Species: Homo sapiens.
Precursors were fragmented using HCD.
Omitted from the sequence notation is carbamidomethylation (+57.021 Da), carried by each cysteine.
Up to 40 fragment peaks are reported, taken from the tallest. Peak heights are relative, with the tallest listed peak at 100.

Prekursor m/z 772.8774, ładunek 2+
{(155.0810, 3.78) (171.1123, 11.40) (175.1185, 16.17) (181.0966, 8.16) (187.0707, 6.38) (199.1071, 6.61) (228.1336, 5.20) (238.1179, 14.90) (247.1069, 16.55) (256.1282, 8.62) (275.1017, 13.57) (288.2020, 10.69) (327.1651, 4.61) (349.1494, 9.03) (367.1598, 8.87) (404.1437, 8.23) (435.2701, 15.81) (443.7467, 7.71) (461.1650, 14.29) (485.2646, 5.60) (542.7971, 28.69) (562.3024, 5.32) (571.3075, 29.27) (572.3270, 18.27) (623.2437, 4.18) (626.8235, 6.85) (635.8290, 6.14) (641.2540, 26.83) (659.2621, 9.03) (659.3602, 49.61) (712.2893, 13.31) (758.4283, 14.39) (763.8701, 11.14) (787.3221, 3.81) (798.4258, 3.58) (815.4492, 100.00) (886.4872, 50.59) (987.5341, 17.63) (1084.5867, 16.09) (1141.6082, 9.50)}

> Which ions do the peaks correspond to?
* 155.0810 = int(GP)
* 171.1123 = int(PT-CO)
* 175.1185 = y1
* 181.0966 = int(PT-H2O)
* 187.0707 = int(EG)
* 199.1071 = int(PT)
* 228.1336 = int(AGV)
* 238.1179 = int(GPT-H2O)
* 247.1069 = a2
* 256.1282 = int(GPT)
* 275.1017 = b2
* 288.2020 = y2
* 327.1651 = int(GPTA)
* 404.1437 = b3
* 435.2701 = y3
* 443.7467 = y8++
* 461.1650 = b4
* 485.2646 = y9-H2O++
* 542.7971 = y10++
* 562.3024 = y11-H2O++
* 571.3075 = y11++
* 572.3270 = y4
* 626.8235 = y12-H2O++
* 635.8290 = y12++
* 641.2540 = b6-H2O
* 659.2621 = b6
* 659.3602 = y5
* 712.2893 = b7-H2O
* 758.4283 = y6
* 763.8701 = precursor-H2O++
* 787.3221 = b8
* 798.4258 = y7-NH3
* 815.4492 = y7
* 886.4872 = y8
* 987.5341 = y9
* 1084.5867 = y10
* 1141.6082 = y11

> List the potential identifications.
1. (pyro)-QYEGPTAGVSHFLR 99%

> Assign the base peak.
The signal at m/z 815.4492 is annotated y7: the last 7 residues (GVSHFLR), charge 1+.

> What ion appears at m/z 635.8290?
The identity of the m/z 635.8290 peak is y12++: the last 12 residues (EGPTAGVSHFLR), charge 2+.